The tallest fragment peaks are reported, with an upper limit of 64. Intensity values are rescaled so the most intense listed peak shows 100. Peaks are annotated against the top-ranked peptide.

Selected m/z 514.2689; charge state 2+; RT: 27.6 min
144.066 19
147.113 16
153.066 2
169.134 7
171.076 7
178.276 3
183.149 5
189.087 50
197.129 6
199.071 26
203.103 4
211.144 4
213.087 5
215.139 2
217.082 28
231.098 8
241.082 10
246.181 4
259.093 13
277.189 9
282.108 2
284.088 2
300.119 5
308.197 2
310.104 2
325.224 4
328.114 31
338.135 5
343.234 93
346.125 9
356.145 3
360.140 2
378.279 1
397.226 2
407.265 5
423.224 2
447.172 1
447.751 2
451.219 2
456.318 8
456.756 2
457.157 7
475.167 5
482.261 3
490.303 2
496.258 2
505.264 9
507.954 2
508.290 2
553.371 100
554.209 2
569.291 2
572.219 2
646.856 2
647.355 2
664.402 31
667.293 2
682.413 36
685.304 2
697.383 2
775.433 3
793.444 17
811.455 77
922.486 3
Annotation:
- y1 +K, 147.113
- y2 +V, 246.181
- y3 +P, 343.234
- y4 +L, 456.318
- y5 +P, 553.371
- y5^2, 277.189
- y6 +E, 682.413
- y7 +E, 811.455
- y8^2 +T, 456.756
- b2 +DT, 217.082
- b3 +E, 346.125
- b4 +E, 475.167
- b5 +P, 572.219
- b6 +L, 685.304
- y3-18, 325.224
- y6-18, 664.402
- y7-18, 793.444
- y7-18^2, 397.226
- y8-18^2, 447.751
- b2-18, 199.071
- b3-18, 328.114
- b4-18, 457.157
- b5-18, 554.209
- b6-18, 667.293
- a2, 189.087
- a4, 447.172
- p-18^2, 505.264
- PV-28 internal, 169.134
- PL-28 internal, 183.149
- PV internal, 197.129
- TE-28 internal, 203.103
- PL internal, 211.144
- TE-18 internal, 213.087
- TE internal, 231.098
- EE-18 internal, 241.082
- EE internal, 259.093
- PLP internal, 308.197
- EEP-18 internal, 338.135
- EEP internal, 356.145
- TEE internal, 360.140
- PLPV internal, 407.265
Candidate peptides:
#1 DTEEPLPVK (confidence 99%)
Mods: none | Elemental formula: C45H74N10O17 | Calculated monoisotopic mass: 1026.5233 Da | Mass error: -0.1 ppm | Share of listed intensity explained: 90% | Residues the ladder does not order: none

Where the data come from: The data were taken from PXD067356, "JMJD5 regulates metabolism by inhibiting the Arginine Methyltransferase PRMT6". The study's record names Homo sapiens and Mus musculus. Sample conditions: genotype: JMJD5 catalytically dead mutant. Proteolysis was carried out with trypsin. Instrument: Orbitrap Fusion Lumos (fragmentation by HCD).